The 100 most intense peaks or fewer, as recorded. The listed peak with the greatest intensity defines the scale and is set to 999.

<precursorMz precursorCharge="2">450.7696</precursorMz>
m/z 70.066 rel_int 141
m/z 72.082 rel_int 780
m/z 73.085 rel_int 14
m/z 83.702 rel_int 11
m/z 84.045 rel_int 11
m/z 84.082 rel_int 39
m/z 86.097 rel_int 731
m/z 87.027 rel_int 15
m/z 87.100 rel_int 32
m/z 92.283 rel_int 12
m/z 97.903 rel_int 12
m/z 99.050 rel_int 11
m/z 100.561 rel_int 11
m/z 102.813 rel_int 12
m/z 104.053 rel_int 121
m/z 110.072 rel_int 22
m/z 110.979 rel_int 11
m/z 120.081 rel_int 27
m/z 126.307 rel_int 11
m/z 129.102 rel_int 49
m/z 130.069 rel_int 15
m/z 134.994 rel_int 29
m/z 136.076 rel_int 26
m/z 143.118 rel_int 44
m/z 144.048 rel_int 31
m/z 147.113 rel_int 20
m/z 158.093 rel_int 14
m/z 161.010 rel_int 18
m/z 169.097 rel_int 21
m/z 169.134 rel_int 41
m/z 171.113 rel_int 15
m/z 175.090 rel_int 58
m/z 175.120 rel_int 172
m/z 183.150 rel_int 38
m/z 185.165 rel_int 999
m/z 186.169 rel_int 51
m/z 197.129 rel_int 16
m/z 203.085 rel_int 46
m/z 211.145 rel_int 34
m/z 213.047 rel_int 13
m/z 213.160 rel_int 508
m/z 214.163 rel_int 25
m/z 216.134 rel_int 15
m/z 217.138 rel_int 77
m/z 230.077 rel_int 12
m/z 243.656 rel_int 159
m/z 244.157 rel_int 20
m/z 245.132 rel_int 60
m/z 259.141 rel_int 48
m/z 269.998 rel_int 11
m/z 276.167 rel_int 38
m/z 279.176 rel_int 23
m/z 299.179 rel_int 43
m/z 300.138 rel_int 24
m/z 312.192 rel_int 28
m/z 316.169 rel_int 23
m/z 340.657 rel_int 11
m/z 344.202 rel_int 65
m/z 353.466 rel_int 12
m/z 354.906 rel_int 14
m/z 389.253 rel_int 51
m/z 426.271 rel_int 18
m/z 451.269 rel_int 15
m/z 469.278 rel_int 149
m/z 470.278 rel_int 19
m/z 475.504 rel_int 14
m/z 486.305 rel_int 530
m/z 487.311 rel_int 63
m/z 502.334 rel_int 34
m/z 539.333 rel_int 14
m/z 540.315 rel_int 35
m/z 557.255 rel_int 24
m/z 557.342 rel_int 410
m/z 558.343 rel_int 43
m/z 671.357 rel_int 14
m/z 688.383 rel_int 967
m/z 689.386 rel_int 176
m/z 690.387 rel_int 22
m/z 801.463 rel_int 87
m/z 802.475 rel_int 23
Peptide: VLMAPLTR (almost certain, 99%)
Modified residues: none
Formula: C40H73N11O10S
Calculated monoisotopic mass: 899.5263 Da
Precursor error: -1.8 ppm
Explained intensity: 90%
Bond coverage: 7 of 7
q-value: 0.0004
Protein's organism: Gibberella zeae
Fragment matches: 70.07 -> Imm-P; 72.08 -> Imm-V; 73.09 -> Imm-V isotope; 86.10 -> Imm-L/I; 87.10 -> Imm-L/I isotope; 104.05 -> Imm-M; 158.09 -> y(1)-NH3; 169.10 -> int(AP); 175.09 -> int(MA-CO); 175.12 -> y(1); 183.15 -> int(PL-CO); 185.17 -> a(2); 186.17 -> a(2) isotope; 203.09 -> int(MA); 211.15 -> int(PL); 213.16 -> b(2); 214.16 -> b(2) isotope; 217.14 -> int(LM-CO); 243.66 -> y(4)++; 244.16 -> y(4)++ isotope; 245.13 -> int(LM); 259.14 -> y(2)-NH3; 276.17 -> y(2); 279.18 -> y(5)++; 300.14 -> int(MAP); 312.19 -> int(PLT); 316.17 -> int(LMA); 344.20 -> b(3); 389.25 -> y(3); 469.28 -> y(4)-NH3; 470.28 -> y(4)-NH3 isotope; 486.31 -> y(4); 487.31 -> y(4) isotope; 539.33 -> y(5)-H2O; 540.32 -> y(5)-NH3; 557.34 -> y(5); 558.34 -> y(5) isotope; 671.36 -> y(6)-NH3; 688.38 -> y(6); 689.39 -> y(6) isotope; 690.39 -> y(6) 2nd isotope; 801.46 -> y(7)

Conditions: Origin (species): Fusarium graminearum. Recorded for this sample: extract: stress granule-enriched fraction. The peptides come from proteins digested with trypsin. Tandem mass spectra were obtained on Q Exactive.